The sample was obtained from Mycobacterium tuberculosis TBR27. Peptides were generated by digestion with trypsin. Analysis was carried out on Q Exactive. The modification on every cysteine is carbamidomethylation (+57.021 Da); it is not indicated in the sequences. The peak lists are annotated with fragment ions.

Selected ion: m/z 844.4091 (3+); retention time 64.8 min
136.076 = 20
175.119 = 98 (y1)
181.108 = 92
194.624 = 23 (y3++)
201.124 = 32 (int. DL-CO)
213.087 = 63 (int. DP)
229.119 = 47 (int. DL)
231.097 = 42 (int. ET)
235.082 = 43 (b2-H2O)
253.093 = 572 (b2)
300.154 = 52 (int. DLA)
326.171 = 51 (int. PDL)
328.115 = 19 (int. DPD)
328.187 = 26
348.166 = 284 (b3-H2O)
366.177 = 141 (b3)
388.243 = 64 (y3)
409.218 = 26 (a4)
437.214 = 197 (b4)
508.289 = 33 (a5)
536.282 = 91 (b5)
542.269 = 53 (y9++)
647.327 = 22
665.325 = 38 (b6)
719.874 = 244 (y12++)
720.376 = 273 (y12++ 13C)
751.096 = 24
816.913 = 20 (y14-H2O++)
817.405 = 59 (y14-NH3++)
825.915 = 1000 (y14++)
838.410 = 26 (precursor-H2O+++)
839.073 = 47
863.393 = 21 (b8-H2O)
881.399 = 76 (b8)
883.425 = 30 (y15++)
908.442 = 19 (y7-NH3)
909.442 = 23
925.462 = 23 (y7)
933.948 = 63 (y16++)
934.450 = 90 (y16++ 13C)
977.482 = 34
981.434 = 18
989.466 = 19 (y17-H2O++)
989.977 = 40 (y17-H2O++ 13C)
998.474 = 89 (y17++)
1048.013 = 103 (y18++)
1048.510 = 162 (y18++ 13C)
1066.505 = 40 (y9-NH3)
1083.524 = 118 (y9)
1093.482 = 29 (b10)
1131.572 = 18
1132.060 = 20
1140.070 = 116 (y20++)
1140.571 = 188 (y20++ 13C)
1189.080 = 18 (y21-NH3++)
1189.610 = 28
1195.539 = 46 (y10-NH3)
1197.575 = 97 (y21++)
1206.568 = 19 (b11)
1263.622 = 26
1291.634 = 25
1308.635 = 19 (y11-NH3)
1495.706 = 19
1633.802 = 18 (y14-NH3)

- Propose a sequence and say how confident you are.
  1. HDLAVETDPDLIESANFFEGRR [very strong, 99%]

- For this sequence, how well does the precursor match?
  The calculated m/z is 844.4102, so the error is -1.3 ppm.